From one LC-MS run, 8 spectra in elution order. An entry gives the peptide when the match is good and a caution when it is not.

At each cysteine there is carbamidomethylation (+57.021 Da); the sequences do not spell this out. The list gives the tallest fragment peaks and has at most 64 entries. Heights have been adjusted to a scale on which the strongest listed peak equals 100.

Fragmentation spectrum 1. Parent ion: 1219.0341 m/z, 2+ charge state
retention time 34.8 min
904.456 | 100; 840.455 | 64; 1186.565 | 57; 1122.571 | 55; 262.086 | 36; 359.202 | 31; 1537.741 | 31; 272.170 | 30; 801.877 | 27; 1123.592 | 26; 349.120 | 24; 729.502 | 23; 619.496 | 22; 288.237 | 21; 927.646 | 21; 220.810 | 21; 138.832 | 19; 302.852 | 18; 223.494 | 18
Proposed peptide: no confident match

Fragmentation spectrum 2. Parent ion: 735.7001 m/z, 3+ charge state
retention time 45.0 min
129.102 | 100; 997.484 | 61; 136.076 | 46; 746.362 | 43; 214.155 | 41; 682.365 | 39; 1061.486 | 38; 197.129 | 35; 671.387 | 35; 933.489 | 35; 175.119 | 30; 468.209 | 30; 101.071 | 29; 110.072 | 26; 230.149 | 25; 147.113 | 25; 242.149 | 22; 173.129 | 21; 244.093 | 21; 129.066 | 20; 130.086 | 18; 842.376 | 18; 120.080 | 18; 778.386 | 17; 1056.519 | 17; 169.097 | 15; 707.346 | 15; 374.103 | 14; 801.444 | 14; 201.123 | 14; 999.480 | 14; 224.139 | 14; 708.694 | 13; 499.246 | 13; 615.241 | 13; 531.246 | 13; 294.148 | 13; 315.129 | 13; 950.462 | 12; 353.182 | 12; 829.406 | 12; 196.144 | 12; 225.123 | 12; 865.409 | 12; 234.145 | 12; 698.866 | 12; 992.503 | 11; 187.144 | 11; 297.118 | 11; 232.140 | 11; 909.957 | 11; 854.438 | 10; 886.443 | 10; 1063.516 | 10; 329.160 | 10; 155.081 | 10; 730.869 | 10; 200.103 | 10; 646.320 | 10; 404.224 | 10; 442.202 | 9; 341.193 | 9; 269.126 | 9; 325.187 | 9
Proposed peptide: not identified

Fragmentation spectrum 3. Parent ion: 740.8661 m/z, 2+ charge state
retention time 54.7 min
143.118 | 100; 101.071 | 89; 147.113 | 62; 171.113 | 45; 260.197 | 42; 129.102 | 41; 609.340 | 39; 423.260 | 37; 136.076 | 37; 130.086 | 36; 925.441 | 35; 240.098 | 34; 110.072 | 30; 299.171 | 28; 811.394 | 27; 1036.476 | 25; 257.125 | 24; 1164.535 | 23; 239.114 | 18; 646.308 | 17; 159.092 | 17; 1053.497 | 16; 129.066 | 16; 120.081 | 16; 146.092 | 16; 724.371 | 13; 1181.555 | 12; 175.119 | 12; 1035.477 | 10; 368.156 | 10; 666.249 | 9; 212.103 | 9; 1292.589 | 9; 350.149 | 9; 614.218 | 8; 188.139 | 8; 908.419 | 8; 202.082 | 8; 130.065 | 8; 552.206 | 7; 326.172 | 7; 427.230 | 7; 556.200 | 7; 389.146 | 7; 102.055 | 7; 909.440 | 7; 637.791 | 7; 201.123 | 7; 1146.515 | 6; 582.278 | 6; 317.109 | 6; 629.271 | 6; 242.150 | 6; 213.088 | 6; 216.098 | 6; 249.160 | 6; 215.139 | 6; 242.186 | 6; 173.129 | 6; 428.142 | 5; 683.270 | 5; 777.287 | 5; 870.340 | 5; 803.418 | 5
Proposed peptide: unknown

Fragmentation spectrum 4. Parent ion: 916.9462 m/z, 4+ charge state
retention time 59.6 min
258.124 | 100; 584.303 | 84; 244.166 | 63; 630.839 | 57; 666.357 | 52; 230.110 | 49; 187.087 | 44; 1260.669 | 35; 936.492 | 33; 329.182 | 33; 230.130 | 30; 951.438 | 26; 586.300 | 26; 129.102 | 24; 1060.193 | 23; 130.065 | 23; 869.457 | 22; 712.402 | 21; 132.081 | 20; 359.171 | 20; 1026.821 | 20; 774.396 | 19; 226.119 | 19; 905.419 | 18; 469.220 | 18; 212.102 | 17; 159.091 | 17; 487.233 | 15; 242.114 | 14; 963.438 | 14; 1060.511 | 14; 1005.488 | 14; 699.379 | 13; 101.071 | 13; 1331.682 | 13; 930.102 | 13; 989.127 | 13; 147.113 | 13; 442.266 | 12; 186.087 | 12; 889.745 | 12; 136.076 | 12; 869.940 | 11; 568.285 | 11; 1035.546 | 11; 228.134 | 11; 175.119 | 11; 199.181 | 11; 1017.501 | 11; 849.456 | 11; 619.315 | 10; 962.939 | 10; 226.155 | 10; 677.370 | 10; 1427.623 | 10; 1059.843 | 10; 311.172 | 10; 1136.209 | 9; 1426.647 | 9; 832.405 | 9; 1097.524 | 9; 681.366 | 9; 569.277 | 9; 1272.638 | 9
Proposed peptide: unassigned

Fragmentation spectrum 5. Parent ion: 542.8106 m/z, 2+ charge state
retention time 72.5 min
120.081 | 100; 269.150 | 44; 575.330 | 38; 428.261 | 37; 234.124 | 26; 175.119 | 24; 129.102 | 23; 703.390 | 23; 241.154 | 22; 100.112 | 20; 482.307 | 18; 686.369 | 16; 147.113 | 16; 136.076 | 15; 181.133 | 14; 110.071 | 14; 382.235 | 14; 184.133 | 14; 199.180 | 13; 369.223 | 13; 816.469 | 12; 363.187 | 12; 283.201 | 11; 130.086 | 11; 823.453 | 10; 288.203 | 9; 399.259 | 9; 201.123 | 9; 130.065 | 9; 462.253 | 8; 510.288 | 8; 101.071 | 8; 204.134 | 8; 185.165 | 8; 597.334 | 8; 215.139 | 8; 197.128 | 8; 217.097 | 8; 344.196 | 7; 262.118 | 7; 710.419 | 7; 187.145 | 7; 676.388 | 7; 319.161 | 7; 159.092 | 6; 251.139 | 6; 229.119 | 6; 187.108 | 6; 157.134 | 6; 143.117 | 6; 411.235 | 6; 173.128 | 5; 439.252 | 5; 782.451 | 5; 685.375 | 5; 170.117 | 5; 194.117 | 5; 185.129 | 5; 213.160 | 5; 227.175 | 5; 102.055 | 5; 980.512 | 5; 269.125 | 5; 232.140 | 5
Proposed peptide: VGFALDLPPR
Conf.: 85%
Other contenders: none of these 15%
Fragment annotation: 120.081 immonium F | 129.102 a2 | 175.119 y1 | 369.223 y3 | 439.252 int LDLP | 482.307 y4 | 597.334 y5 | 710.419 y6

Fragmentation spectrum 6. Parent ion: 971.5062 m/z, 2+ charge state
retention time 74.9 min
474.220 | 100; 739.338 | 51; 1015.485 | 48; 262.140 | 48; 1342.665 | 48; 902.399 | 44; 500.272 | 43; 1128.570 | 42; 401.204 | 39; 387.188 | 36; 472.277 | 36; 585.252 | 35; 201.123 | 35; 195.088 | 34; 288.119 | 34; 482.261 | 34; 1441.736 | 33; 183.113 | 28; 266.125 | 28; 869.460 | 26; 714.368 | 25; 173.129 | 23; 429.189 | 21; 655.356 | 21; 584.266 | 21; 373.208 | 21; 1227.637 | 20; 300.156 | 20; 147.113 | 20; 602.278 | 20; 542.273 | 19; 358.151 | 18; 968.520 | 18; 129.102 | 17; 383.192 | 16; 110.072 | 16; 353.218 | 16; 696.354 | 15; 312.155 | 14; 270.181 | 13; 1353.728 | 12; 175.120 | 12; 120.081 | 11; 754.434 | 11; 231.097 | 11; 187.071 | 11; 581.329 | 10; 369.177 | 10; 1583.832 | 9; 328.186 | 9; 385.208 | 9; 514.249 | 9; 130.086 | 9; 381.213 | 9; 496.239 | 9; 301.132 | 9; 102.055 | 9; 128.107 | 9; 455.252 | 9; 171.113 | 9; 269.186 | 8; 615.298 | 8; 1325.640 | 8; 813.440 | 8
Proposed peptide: no peptide assigned

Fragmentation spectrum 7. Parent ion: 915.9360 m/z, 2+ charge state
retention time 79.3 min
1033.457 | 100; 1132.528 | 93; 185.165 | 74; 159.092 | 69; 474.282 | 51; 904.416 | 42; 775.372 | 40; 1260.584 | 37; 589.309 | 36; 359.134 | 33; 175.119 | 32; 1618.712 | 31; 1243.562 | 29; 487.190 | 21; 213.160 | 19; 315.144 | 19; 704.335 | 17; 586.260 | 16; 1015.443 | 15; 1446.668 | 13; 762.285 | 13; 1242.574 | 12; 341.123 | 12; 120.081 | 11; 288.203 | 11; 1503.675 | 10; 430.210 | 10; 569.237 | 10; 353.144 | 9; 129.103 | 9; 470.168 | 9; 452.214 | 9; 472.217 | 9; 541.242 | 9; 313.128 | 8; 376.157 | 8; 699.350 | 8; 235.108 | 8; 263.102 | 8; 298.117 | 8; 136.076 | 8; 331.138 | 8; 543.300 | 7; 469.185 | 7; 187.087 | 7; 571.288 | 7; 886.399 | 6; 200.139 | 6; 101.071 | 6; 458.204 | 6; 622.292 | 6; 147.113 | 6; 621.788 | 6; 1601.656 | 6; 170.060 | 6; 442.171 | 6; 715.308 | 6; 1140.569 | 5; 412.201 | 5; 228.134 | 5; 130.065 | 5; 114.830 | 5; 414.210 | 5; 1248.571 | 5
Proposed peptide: unassigned

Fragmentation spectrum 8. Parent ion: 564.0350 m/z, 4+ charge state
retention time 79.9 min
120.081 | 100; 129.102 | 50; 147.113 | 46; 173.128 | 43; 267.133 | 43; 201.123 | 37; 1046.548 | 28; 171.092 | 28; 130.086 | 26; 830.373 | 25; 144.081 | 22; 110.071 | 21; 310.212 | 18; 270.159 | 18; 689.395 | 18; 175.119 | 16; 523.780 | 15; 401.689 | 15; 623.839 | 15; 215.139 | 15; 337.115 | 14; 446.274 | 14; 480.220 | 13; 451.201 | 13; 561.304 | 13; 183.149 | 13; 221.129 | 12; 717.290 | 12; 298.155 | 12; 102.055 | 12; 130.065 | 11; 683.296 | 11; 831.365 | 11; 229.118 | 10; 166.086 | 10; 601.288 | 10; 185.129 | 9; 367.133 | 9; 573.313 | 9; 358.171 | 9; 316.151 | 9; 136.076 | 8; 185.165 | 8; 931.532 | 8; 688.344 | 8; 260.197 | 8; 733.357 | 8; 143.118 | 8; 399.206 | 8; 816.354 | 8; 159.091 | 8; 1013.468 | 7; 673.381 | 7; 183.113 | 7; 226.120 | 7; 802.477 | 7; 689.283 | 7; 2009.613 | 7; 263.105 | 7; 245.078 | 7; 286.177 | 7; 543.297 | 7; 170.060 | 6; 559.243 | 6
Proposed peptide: no reliable match

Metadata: The origin of the sample is Homo sapiens. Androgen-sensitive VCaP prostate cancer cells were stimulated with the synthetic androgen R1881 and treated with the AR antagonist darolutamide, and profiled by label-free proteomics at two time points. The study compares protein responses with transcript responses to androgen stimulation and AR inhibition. Recorded for this sample: strain: VCaP; material: prostate cancer cell line. Peptides were produced with trypsin as the protease. Measured on Q Exactive Plus (HCD).